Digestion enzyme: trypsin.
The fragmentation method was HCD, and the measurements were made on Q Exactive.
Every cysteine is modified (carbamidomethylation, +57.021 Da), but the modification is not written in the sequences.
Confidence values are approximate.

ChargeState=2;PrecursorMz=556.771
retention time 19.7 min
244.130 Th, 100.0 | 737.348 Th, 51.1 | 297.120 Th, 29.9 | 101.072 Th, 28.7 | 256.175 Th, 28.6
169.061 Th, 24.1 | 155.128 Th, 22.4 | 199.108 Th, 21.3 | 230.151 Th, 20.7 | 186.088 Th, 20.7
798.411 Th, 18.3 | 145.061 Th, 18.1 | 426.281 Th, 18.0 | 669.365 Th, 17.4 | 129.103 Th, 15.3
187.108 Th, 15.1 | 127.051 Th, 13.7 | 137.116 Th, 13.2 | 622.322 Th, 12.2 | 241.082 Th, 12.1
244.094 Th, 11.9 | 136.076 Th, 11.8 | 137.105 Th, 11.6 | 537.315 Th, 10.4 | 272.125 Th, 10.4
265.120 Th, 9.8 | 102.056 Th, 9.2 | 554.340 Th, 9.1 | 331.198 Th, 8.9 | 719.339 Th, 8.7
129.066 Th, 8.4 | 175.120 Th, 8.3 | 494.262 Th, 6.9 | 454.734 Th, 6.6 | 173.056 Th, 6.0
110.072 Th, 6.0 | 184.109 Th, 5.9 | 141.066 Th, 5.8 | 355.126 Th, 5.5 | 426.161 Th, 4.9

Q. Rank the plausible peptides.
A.
1) EGQEDQGLTK(+8) (prob. 0.99)

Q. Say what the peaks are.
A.
b3-H2O: 297.12
Q immonium: 101.07
y2: 256.18
b2-H2O: 169.06
y1: 155.13
y7: 798.41
y4: 426.28
y6: 669.37
y1-H2O: 137.12
y5-NH3: 537.32
a1: 102.06
y5: 554.34
y8-H2O(2+): 454.73
b4-H2O: 426.16

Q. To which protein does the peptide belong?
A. Polypyrimidine tract-binding protein 3 (PTBP3, O95758, Homo sapiens), residues 440 to 449; the same sequence is also encoded elsewhere (other genes: 1).

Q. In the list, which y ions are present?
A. y1, y2, y4, y5, y6 and y7.

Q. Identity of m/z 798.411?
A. m/z 798.411 is due to y7, that is, the last 7 residues (EDQGLTK), charge 1+.

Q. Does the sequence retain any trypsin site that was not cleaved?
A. Missed sites: 0.